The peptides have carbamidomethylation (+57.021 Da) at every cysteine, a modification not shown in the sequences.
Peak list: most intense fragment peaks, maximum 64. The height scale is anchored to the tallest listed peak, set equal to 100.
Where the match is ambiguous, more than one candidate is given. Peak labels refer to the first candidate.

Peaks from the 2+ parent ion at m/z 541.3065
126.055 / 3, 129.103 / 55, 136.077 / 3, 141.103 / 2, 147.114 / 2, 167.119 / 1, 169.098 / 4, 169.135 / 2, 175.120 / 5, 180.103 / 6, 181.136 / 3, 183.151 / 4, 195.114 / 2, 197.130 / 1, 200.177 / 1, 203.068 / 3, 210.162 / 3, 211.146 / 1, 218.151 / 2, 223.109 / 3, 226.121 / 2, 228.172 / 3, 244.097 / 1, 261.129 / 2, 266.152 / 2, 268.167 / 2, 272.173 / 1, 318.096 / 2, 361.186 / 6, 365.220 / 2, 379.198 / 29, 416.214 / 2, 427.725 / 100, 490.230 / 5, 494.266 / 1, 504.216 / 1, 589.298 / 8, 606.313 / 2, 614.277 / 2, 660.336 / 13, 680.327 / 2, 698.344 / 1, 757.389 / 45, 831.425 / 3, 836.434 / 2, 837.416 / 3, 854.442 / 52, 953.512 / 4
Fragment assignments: y(1) +R at 175.120 | y(3) +GE at 361.186 | y(4) +E at 490.230 | y(5) +V at 589.298 | y(6) +A at 660.336 | y(7) +P at 757.389 | y(7)^2 at 379.198 | y(8) +P at 854.442 | y(8)^2 at 427.725 | y(9) +V at 953.512 | b(2) +KV at 228.172 | y(8)-18 at 836.434 | y(8)-17 at 837.416 | b(2)-18 at 210.162 | b(2)-17 at 211.146 | a(2) at 200.177 | int PA-28 at 141.103 | int PP-28 at 167.119 | int PA at 169.098 | int VP-28 at 169.135 | int PP at 195.114 | int VP at 197.130 | int PPA at 266.152 | int PAV at 268.167 | int VPPA at 365.220 | int PPAVE at 494.266
Candidate peptides:
1) KVPPAVEGER (99%)
Molecular formula: C47H80N14O15
Precursor mass error: +5.3 ppm
Share of listed intensity explained: 74%
Bond coverage: 8 of 9
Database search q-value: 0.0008
From protein: Heat shock protein hsp 19.9 (Hsp19.9, Q5R1P7)
Residues: 145-154
Taxon: Bombyx mori
Observed mass: 1080.598 Da

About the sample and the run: The sample was obtained from Bombyx mori. Conditions of this sample: material: whole animal; time: egg, freshly laid (white); stage: egg. Protease for the digest: trypsin. The spectra come from Orbitrap Exploris 480, and fragmentation was by HCD.